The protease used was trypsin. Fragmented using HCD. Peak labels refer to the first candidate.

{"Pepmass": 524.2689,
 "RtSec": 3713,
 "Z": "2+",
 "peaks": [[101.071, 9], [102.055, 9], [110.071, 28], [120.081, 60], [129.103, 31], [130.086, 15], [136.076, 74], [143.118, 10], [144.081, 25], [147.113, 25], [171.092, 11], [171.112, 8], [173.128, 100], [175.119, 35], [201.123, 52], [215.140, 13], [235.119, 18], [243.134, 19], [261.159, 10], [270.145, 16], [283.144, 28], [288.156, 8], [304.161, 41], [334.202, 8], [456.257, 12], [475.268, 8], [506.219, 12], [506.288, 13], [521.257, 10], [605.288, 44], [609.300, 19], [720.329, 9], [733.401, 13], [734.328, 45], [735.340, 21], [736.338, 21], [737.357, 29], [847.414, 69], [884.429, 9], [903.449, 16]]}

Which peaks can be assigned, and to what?
175.119 y1 +R; 304.161 y2 +E; 506.219 y4 +SD; 605.288 y5 +V; 734.328 y6 +E; 847.414 y7 +L; 201.123 b2 +SI; 173.128 a2; 102.055 immonium E

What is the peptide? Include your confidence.
SILEVSDER (0.99)